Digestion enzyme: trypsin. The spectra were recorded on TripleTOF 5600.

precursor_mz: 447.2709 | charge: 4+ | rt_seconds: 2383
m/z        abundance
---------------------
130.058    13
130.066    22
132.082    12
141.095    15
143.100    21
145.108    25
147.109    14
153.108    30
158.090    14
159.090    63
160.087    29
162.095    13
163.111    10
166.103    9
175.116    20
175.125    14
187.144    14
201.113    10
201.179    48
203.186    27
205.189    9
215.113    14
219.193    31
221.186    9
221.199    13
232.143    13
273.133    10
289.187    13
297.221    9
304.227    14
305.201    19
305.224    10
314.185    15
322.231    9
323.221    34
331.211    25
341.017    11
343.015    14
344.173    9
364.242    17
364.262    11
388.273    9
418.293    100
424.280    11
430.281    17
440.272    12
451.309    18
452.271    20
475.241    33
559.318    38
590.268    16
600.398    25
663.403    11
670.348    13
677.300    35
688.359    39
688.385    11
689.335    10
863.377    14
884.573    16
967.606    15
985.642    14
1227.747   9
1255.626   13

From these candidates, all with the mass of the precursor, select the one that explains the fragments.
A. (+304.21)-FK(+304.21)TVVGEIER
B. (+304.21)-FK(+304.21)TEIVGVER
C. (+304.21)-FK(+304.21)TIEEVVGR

Option C. Ion matches (b and y): 3 for A, 5 for B and 9 for C.

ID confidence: 99%
Identified fragments:
158.090: y1-NH3
175.116: y1
215.113: y2-NH3
232.143: y2
314.185: y3-NH3
331.211: y3
424.280: a1
430.281: y4
559.318: y5
670.348: y6-H2O
688.359: y6
884.573: b2
967.606: b3-H2O
985.642: b3
1227.747: b5